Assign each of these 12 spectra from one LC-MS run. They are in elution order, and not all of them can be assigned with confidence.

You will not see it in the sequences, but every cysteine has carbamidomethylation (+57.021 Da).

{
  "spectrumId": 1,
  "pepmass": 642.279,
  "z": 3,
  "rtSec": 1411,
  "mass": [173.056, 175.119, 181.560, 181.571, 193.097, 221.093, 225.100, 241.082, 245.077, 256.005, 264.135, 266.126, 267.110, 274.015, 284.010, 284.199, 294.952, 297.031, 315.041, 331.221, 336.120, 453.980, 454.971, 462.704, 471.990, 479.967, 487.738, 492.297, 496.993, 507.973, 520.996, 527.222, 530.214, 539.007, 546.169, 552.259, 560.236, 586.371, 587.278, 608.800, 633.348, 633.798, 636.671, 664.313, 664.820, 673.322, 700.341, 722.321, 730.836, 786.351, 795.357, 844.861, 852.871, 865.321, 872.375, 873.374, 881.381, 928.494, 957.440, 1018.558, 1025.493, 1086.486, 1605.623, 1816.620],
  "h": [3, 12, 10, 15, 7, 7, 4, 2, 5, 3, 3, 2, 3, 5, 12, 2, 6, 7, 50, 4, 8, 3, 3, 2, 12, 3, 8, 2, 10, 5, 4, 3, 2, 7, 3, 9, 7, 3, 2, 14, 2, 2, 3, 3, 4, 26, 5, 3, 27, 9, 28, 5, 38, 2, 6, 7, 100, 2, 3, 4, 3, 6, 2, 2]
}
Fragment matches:
m/z 175.119: y(1) +R
m/z 331.221: y(2) +R
m/z 487.738: y(7)++
m/z 552.259: y(8)++ +E
m/z 608.800: y(9)++ +L
m/z 673.322: y(10)++ +E
m/z 730.836: y(11)++ +D
m/z 795.357: y(12)++ +E
m/z 852.871: y(13)++ +D
m/z 881.381: y(14)++ +G
m/z 221.093: b(2) +YG
m/z 336.120: b(3) +D
m/z 700.341: y(5)-NH3
m/z 957.440: y(7)-NH3
m/z 1086.486: y(8)-NH3
m/z 664.313: y(10)-H2O++
m/z 722.321: y(11)-NH3++
m/z 786.351: y(12)-H2O++
m/z 872.375: y(14)-H2O++
m/z 193.097: a(2)
m/z 173.056: GD internal
m/z 245.077: DE internal
m/z 664.820: y(10)-H2O++ isotope
Match: YGDEDELEQEQEERR
P(correct): 99%
Molecular formula: C77H117N23O35
Calculated monoisotopic mass: 1923.8082 Da
Matched intensity: 59%
Order not shown by the fragments: Q9-E13

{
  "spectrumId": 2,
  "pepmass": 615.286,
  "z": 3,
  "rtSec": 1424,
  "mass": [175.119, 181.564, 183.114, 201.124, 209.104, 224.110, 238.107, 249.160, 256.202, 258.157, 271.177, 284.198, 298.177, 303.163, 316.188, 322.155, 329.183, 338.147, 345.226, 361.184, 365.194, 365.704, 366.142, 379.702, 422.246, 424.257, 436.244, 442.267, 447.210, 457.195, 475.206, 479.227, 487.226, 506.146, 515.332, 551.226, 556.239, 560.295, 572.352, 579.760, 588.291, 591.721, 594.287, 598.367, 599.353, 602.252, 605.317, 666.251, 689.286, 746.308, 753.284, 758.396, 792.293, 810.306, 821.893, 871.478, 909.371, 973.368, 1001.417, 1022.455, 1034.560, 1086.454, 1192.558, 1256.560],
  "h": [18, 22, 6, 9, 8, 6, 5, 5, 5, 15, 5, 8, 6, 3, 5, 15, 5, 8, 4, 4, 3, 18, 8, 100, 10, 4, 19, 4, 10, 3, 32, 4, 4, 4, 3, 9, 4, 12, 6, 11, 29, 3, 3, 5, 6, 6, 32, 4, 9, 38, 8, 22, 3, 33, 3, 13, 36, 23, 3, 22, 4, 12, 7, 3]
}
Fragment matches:
m/z 175.119: y(1) +R
m/z 322.155: y(2) +M(ox)
m/z 551.226: y(4) +ND
m/z 666.251: y(5) +D
m/z 753.284: y(6) +S
m/z 810.306: y(7) +G
m/z 973.368: y(8) +Y
m/z 1086.454: y(9) +L
m/z 1256.560: y(10) +K(ac)
m/z 209.104: b(2) +HA
m/z 338.147: b(3) +E
m/z 475.206: b(4) +H
m/z 238.107: b(4)++
m/z 588.291: b(5) +I
m/z 758.396: b(6) +K(ac)
m/z 379.702: b(6)++
m/z 871.478: b(7) +L
m/z 436.244: b(7)++
m/z 258.157: y(2)-CH4SO
m/z 487.226: y(4)-CH4SO
m/z 602.252: y(5)-CH4SO
m/z 689.286: y(6)-CH4SO
m/z 746.308: y(7)-CH4SO
m/z 792.293: y(7)-H2O
m/z 909.371: y(8)-CH4SO
m/z 1022.455: y(9)-CH4SO
m/z 1192.558: y(10)-CH4SO
m/z 457.195: b(4)-H2O
m/z 447.210: a(4)
m/z 560.295: a(5)
m/z 256.202: IK(ac)-CO internal
m/z 284.198: IK(ac) internal
Match: HAEHIK(ac)LYGSDNDM(ox)R
P(correct): 99%
Molecular formula: C77H118N24O27S
Calculated monoisotopic mass: 1842.8319 Da
Matched intensity: 71%
Order not shown by the fragments: H1-A2, N12-D13

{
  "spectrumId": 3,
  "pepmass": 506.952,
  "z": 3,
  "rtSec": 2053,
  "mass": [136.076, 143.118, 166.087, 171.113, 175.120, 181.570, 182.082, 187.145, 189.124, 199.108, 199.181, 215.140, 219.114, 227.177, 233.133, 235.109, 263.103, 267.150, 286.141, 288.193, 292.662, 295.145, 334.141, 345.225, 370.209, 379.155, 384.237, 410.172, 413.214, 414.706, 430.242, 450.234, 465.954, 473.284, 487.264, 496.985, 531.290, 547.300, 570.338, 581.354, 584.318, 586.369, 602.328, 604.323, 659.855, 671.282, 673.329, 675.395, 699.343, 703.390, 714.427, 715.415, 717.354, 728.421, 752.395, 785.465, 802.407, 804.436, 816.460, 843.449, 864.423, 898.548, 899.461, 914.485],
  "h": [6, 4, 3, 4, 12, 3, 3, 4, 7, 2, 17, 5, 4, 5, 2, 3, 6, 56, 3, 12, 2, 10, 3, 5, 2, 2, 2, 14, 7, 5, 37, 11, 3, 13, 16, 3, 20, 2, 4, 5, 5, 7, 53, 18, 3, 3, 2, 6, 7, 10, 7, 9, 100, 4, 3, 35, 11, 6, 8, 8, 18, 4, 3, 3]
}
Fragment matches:
m/z 175.120: y(1) +R
m/z 345.225: y(2) +K(ac)
m/z 473.284: y(3) +Q
m/z 602.328: y(4) +E
m/z 715.415: y(5) +L
m/z 816.460: y(6) +T
m/z 384.237: b(3) +RQV
m/z 547.300: b(4) +Y
m/z 604.323: b(5) +G
m/z 703.390: b(6) +V
m/z 804.436: b(7) +T
m/z 584.318: y(4)-H2O
m/z 292.662: y(4)-H2O++
m/z 675.395: a(6)
m/z 136.076: immonium Y
m/z 143.118: immonium K(ac)
Match: RQVYGVTLEQK(ac)R
P(correct): 99%
Molecular formula: C66H111N21O20
Calculated monoisotopic mass: 1517.8314 Da
Matched intensity: 24%
Order not shown by the fragments: R1-V3
Probably co-isolated: FFDATPTGR, charge 2, m/z 506.25; its peaks: b(2) 295.145, b(3) 410.172, y(4) 430.242, y(5) 531.290, y(7) 717.354, y(8) 864.423

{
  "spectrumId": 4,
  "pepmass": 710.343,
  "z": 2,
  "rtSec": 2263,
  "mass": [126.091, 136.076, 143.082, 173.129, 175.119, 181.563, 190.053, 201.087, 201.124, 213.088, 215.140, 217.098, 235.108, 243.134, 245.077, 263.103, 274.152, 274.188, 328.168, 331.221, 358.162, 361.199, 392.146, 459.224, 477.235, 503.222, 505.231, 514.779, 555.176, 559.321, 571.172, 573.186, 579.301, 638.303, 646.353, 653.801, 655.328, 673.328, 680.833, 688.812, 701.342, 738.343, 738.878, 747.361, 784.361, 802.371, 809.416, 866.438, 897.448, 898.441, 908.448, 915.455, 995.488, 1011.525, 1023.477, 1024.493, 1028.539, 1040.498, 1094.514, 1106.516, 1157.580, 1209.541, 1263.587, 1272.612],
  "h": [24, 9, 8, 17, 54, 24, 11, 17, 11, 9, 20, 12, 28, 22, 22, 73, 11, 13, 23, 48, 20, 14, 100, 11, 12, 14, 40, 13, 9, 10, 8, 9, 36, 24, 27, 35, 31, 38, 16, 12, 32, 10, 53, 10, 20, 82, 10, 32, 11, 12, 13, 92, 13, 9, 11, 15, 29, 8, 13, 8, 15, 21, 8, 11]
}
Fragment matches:
m/z 175.119: y(1) +R
m/z 274.188: y(2) +V
m/z 738.343: y(6)
m/z 908.448: y(7) +K(ac)
m/z 1023.477: y(8) +D
m/z 1094.514: y(9) +A
m/z 1209.541: y(10) +D
m/z 653.801: y(11)++ +P
m/z 701.342: precursor-H2O++
m/z 126.091: immonium K(ac)-NH3
m/z 136.076: immonium Y
Match: LPDADK(ac)DADYVR
P(correct): 90%
Molecular formula: C61H94N16O23
Calculated monoisotopic mass: 1418.6678 Da
Matched intensity: 16%
Order not shown by the fragments: D7-Y10

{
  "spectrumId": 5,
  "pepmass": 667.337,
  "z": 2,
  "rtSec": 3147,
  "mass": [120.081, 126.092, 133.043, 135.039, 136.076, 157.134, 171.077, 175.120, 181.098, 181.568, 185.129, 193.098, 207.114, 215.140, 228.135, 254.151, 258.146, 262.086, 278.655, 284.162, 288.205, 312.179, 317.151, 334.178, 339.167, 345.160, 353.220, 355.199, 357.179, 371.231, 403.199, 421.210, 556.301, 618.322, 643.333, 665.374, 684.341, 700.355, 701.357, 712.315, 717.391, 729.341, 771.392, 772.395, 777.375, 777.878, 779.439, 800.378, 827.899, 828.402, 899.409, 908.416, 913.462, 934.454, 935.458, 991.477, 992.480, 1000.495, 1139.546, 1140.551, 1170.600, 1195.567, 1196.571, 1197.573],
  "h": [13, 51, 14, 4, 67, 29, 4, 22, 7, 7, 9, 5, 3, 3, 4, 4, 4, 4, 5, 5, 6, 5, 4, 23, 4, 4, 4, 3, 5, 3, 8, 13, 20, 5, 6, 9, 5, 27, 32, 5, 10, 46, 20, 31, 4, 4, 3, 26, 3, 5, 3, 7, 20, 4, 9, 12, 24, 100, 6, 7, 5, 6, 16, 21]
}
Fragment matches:
m/z 175.120: y(1) +R
m/z 729.341: y(5)
m/z 800.378: y(6) +A
m/z 913.462: y(7) +L
m/z 1000.495: y(8) +S
m/z 1170.600: y(9) +K(ac)
m/z 334.178: b(2) +YK(ac)
m/z 421.210: b(3) +S
m/z 712.315: y(5)-NH3
m/z 317.151: b(2)-NH3
m/z 403.199: b(3)-H2O
m/z 353.220: K(ac)SL-H2O internal
m/z 371.231: K(ac)SL internal
m/z 126.092: immonium K(ac)-NH3
m/z 136.076: immonium Y
Match: YK(ac)SLAPMYYR
P(correct): 99%
Molecular formula: C63H92N14O16S
Calculated monoisotopic mass: 1332.6536 Da
Matched intensity: 47%
Order not shown by the fragments: P6-Y9

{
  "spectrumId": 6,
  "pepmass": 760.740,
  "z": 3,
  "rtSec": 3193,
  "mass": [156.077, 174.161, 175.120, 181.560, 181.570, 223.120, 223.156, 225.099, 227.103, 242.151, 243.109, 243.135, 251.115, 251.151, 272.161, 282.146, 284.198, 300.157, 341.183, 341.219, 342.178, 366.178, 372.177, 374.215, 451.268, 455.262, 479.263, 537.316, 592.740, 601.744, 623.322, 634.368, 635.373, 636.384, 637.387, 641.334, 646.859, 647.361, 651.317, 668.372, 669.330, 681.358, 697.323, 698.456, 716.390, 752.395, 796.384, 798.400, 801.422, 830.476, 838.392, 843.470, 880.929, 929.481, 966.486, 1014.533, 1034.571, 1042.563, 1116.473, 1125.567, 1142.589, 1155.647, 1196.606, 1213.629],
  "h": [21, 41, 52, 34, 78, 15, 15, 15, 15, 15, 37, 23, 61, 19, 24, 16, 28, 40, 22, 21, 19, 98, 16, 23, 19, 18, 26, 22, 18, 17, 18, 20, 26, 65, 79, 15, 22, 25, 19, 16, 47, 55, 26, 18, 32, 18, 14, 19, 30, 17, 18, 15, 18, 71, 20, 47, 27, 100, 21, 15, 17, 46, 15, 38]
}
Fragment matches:
m/z 175.120: y(1) +R
m/z 843.470: y(7)
m/z 479.263: y(8)++ +N
m/z 1014.533: y(9) +G
m/z 1142.589: y(10) +Q
m/z 1213.629: y(11) +A
m/z 243.135: b(2) +IE
m/z 372.177: b(3) +E
m/z 798.400: b(7)
m/z 1125.567: y(10)-NH3
m/z 1196.606: y(11)-NH3
Match: IEELQNAK(ac)VAQGNNQLEAIR
P(correct): 90%
Molecular formula: C96H162N30O34
Calculated monoisotopic mass: 2279.1870 Da
Matched intensity: 15%
Order not shown by the fragments: I1-E2, L4-A7, K8-V9, N14-I19

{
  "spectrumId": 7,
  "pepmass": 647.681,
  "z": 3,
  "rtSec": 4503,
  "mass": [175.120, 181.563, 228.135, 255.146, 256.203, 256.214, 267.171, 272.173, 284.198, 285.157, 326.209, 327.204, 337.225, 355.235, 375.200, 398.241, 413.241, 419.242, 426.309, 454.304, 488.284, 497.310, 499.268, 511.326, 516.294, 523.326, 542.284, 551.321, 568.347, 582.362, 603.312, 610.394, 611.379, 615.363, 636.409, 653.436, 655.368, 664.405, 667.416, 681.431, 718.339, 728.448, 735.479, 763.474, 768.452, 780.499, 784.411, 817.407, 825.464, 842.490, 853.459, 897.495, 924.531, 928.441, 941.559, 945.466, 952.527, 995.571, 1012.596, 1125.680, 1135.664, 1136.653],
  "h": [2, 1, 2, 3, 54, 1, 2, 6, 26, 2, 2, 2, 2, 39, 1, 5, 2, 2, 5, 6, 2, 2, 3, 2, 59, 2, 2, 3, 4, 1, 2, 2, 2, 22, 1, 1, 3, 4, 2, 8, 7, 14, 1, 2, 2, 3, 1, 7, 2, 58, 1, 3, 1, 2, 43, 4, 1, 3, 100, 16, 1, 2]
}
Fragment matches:
m/z 175.120: y(1) +R
m/z 375.200: y(3) +AE
m/z 488.284: y(4) +L
m/z 603.312: y(5) +D
m/z 718.339: y(6) +D
m/z 817.407: y(7) +V
m/z 945.466: y(8) +Q
m/z 413.241: b(3) +LEK(ac)
m/z 542.284: b(4) +E
m/z 655.368: b(5) +L
m/z 768.452: b(6) +L
m/z 897.495: b(7) +E
m/z 928.441: y(8)-NH3
Match: LEK(ac)ELLEVQVDDLAER
P(correct): 60%
Alternative assignments: (ac)-LEKELLEVQVDDLAER 25%
The site of the modification is ambiguous.

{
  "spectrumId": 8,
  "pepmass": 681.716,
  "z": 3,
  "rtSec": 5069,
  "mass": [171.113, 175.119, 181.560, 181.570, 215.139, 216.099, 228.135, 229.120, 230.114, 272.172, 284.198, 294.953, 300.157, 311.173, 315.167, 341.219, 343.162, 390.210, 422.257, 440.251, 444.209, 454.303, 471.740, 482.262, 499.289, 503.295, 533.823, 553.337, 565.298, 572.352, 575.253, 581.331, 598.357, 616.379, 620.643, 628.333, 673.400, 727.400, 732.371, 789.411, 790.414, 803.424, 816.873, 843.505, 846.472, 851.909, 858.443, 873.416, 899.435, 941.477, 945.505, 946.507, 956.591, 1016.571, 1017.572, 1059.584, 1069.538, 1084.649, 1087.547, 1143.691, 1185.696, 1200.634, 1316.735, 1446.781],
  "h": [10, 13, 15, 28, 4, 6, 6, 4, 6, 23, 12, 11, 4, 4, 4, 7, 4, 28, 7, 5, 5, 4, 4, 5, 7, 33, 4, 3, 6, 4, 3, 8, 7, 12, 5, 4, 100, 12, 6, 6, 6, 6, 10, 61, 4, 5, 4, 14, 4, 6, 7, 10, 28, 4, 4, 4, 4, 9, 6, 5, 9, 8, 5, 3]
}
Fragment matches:
m/z 175.119: y(1) +R
m/z 390.210: y(3) +SQ
m/z 503.295: y(4) +L
m/z 616.379: y(5) +I
m/z 673.400: y(6) +G
m/z 843.505: y(7) +K(ac)
m/z 422.257: y(7)++
m/z 956.591: y(8) +I
m/z 1084.649: y(9) +Q
m/z 1185.696: y(10) +T
m/z 1316.735: y(11) +M
m/z 171.113: b(2) +VA
m/z 284.198: b(3) +I
m/z 499.289: b(5) +TN
m/z 598.357: b(6) +V
m/z 727.400: b(7) +E
m/z 858.443: b(8) +M
m/z 1087.547: b(10) +TQ
m/z 1200.634: b(11) +I
m/z 533.823: y(9)-H2O++
m/z 482.262: b(5)-NH3
m/z 581.331: b(6)-NH3
m/z 941.477: b(9)-H2O
m/z 1069.538: b(10)-H2O
m/z 215.139: IT internal
m/z 216.099: TN internal
m/z 228.135: K(ac)G internal
m/z 229.120: VE internal
m/z 230.114: TQ internal
m/z 315.167: TNV internal
m/z 341.219: IK(ac)G internal
m/z 343.162: NVE internal
m/z 444.209: TNVE internal
m/z 454.303: IK(ac)GI internal
Match: VAITNVEMTQIK(ac)GILSQR
P(correct): 99%
Molecular formula: C88H155N25O28S
Calculated monoisotopic mass: 2042.1194 Da
Matched intensity: 67%
Order not shown by the fragments: V1-A2, T4-N5, S16-Q17

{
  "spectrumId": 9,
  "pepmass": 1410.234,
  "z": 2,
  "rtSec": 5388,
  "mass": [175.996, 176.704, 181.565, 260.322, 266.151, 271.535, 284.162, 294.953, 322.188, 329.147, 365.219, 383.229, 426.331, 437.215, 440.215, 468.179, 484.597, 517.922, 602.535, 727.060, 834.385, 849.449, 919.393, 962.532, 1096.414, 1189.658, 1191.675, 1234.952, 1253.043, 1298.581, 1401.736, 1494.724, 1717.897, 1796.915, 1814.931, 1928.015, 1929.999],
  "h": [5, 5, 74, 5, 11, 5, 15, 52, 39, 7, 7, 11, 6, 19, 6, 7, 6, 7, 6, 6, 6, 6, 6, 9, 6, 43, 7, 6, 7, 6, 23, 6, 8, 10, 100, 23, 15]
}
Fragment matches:
m/z 322.188: y(2) +FR
m/z 437.215: y(3) +D
m/z 849.449: y(7)
m/z 962.532: y(8) +L
m/z 1189.658: y(10) +GK(ac)
m/z 1401.736: y(12) +PD
m/z 1814.931: y(16)
m/z 1928.015: y(17) +L
m/z 1796.915: y(16)-H2O
m/z 266.151: PSV-H2O internal
m/z 284.162: PSV internal
m/z 383.229: PSVV internal
m/z 440.215: PDGK(ac) internal
Match: TAYSSPSVVLPSQTPDGK(ac)LALIDDFR
P(correct): 90%
Molecular formula: C126H199N31O42
Calculated monoisotopic mass: 2818.4389 Da
Matched intensity: 54%
Order not shown by the fragments: T1-V9, P11-T14, P15-D16, G17-K18, A20-D23, F25-R26

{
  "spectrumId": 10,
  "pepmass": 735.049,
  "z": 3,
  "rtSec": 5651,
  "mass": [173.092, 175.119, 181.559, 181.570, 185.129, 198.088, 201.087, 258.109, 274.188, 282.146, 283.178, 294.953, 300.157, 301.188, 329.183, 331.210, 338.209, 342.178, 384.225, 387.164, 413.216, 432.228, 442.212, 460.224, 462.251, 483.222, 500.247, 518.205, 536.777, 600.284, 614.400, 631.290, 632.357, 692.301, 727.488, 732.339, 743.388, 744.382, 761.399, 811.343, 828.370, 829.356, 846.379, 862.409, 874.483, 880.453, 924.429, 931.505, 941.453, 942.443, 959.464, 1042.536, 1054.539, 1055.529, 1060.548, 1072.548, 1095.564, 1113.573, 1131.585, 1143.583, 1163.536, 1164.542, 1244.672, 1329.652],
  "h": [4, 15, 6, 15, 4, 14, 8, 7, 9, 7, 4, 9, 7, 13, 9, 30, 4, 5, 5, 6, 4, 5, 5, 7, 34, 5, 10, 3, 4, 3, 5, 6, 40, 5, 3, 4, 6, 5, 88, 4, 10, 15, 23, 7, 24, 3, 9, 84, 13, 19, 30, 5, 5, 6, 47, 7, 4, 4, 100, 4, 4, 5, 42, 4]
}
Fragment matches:
m/z 175.119: y(1) +R
m/z 274.188: y(2) +V
m/z 331.210: y(3) +G
m/z 462.251: y(4) +M
m/z 632.357: y(5) +K(ac)
m/z 761.399: y(6) +E
m/z 874.483: y(7) +I
m/z 931.505: y(8) +G
m/z 1060.548: y(9) +E
m/z 1131.585: y(10) +A
m/z 1244.672: y(11) +I
m/z 329.183: b(4)
m/z 460.224: b(5) +M
m/z 732.339: b(8) +SAN
m/z 846.379: b(9) +N
m/z 959.464: b(10) +I
m/z 1072.548: b(11) +I
m/z 1143.583: b(12) +A
m/z 1329.652: b(14) +EG
m/z 743.388: y(6)-H2O
m/z 1042.536: y(9)-H2O
m/z 1113.573: y(10)-H2O
m/z 198.088: b(3)-H2O
m/z 442.212: b(5)-H2O
m/z 600.284: b(7)-H2O
m/z 828.370: b(9)-H2O
m/z 829.356: b(9)-NH3
m/z 941.453: b(10)-H2O
m/z 942.443: b(10)-NH3
m/z 1054.539: b(11)-H2O
m/z 1055.529: b(11)-NH3
m/z 301.188: a(4)
m/z 432.228: a(5)
m/z 173.092: AE-CO internal
m/z 185.129: IA internal
m/z 201.087: AE internal
m/z 258.109: AEG internal
m/z 282.146: EK(ac)-H2O internal
m/z 300.157: EK(ac) internal
m/z 342.178: NNI internal
m/z 387.164: SANN internal
m/z 413.216: ANNI internal
Match: GTGLMSANNIIAEGIEK(ac)MGVR
P(correct): 99%
Molecular formula: C92H159N27O31S2
Calculated monoisotopic mass: 2202.1137 Da
Matched intensity: 86%
Order not shown by the fragments: G1-L4, S6-N8

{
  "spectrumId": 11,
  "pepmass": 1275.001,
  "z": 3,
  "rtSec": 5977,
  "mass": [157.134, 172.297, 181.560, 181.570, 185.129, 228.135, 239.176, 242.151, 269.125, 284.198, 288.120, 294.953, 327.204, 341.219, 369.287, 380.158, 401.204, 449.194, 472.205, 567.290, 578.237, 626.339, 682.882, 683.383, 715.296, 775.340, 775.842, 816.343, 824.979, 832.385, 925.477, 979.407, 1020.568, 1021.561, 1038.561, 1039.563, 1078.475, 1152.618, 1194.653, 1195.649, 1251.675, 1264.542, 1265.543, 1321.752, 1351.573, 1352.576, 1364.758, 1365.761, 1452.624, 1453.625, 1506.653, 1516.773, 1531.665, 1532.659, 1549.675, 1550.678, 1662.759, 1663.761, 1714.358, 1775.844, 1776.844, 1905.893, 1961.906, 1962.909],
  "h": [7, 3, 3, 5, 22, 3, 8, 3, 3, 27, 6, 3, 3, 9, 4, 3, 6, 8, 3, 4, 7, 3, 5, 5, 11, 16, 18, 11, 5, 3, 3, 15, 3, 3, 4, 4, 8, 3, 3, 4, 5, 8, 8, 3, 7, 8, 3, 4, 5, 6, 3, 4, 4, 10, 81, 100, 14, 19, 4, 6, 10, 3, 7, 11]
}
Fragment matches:
m/z 449.194: y(3) +NCR
m/z 578.237: y(4) +E
m/z 715.296: y(5) +H
m/z 816.343: y(6) +T
m/z 979.407: y(7) +Y
m/z 1078.475: y(8) +V
m/z 1264.542: y(10) +GE
m/z 1351.573: y(11) +S
m/z 1452.624: y(12) +T
m/z 1549.675: y(13) +P
m/z 775.340: y(13)++
m/z 1662.759: y(14) +L
m/z 1775.844: y(15) +L
m/z 1961.906: y(17) +GE
m/z 185.129: b(2) +IA
m/z 284.198: b(3) +V
m/z 1321.752: b(14)
m/z 1531.665: y(13)-H2O
m/z 1532.659: y(13)-NH3
m/z 1364.758: b(28)-NH3++
m/z 157.134: a(2)
m/z 228.135: GK(ac) internal
m/z 269.125: GPN internal
m/z 288.120: TGE internal
m/z 327.204: INV internal
m/z 341.219: LIN internal
m/z 401.204: LTGE internal
m/z 472.205: PTSGE internal
m/z 567.290: PNGAGK(ac) internal
m/z 775.842: y(13)++ isotope
m/z 1265.543: y(10) isotope
m/z 1352.576: y(11) isotope
m/z 1453.625: y(12) isotope
m/z 1550.678: y(13) isotope
m/z 1663.761: y(14) isotope
m/z 1776.844: y(15) isotope
m/z 1962.909: y(17) isotope
Match: IAVIGPNGAGK(ac)STLINVLTGELLPTSGEVYTHENCR
P(correct): 90%
Molecular formula: C166H272N46O55S
Calculated monoisotopic mass: 3821.9622 Da
Matched intensity: 83%
Order not shown by the fragments: I1-A2, I4-L14, I15-T19, G20-E21, G27-E28, N34-R36

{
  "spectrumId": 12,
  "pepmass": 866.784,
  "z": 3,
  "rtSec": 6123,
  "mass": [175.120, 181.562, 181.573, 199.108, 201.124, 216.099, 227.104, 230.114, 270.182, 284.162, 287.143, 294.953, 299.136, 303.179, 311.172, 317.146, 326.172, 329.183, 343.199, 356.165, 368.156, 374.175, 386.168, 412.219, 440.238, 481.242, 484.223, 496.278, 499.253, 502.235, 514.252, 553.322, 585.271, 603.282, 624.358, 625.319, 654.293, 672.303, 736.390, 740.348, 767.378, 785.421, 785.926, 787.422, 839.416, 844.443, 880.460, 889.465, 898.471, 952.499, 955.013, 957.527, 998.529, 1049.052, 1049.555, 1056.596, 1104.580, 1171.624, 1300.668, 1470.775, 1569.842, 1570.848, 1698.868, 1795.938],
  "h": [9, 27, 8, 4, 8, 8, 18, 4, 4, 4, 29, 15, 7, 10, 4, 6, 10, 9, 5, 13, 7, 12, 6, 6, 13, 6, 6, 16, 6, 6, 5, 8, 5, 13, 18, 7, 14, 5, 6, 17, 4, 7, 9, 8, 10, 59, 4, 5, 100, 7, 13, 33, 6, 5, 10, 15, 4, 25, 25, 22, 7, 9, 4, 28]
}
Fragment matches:
m/z 175.120: y(1) +R
m/z 303.179: y(2) +Q
m/z 440.238: y(3) +H
m/z 553.322: y(4) +L
m/z 624.358: y(5) +A
m/z 787.422: y(6) +Y
m/z 844.443: y(7) +G
m/z 957.527: y(8) +I
m/z 1056.596: y(9) +V
m/z 1171.624: y(10) +D
m/z 1300.668: y(11) +E
m/z 1470.775: y(12) +K(ac)
m/z 1569.842: y(13) +V
m/z 785.421: y(13)++
m/z 1795.938: y(15) +PE
m/z 898.471: y(15)++
m/z 955.013: y(16)++ +I
m/z 998.529: y(17)++ +S
m/z 1049.052: y(18)++ +T
m/z 287.143: b(2) +(ac)-ML
m/z 374.175: b(3) +S
m/z 502.235: b(4) +Q
m/z 603.282: b(5) +T
m/z 889.465: y(15)-H2O++
m/z 1104.580: y(19)-NH3++
m/z 356.165: b(3)-H2O
m/z 484.223: b(4)-H2O
m/z 585.271: b(5)-H2O
m/z 672.303: b(6)-H2O
m/z 199.108: PE-CO internal
m/z 201.124: LS internal
m/z 216.099: SQ internal
m/z 227.104: PE internal
m/z 230.114: QT internal
m/z 270.182: VK(ac) internal
m/z 299.136: SQT-H2O internal
m/z 311.172: LSQ-H2O internal
m/z 317.146: SQT internal
m/z 326.172: PEV internal
m/z 329.183: LSQ internal
m/z 496.278: PEVK(ac) internal
m/z 514.252: VK(ac)ED internal
m/z 625.319: PEVK(ac)E internal
m/z 740.348: PEVK(ac)ED internal
m/z 785.926: y(13)++ isotope
m/z 1049.555: y(18)++ isotope
m/z 1570.848: y(13) isotope
Match: (ac)-MLSQTSIPEVK(ac)EDVIGYALHQR
P(correct): 99%
Molecular formula: C114H184N30O37S
Calculated monoisotopic mass: 2597.3159 Da
Matched intensity: 83%
Order not shown by the fragments: M1-L2, P8-E9

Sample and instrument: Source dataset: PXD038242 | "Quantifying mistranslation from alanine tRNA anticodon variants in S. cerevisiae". Sample source (organism): Saccharomyces cerevisiae. Conditions of this sample: material: cells; medium: medium lacking leucine and uracil. Proteins were subjected to digestion with trypsin. MS2 spectra: HCD, acquired on Orbitrap Eclipse.